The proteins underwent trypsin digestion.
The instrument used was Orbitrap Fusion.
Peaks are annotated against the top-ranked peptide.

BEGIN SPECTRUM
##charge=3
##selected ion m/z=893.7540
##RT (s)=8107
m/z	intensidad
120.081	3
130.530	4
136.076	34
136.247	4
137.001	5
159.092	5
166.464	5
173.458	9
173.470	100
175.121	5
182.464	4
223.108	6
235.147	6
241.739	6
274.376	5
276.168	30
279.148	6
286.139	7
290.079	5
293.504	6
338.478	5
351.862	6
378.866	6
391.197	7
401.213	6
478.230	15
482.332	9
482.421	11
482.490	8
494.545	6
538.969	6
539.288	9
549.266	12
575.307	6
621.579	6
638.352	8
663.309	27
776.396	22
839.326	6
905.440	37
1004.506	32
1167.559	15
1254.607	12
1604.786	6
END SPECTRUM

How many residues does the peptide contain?
Peptide length = 24 residues.

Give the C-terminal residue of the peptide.
Arginine (R)

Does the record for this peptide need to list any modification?
Yes, it carries carboxymethylation on C8.

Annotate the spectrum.
905.440	y(8)
136.076	Y immonium
1004.506	y(9)
276.168	y(2)
663.309	y(6)
776.396	y(7)
478.230	y(4)
1254.607	y(11)
549.266	y(5)
286.139	b(3)-H2O
391.197	y(3)
575.307	b(6)
175.121	y(1)

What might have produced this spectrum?
TTTASLVC(cm)QELGYSYVELNASDTR
Estimated confidence: 99%

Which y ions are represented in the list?
y1, y2, y3, y4, y5, y6, y7, y8, y9 and y11.

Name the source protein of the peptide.
Replication factor C subunit 1 (RFC1, P35251), residues 658 to 681.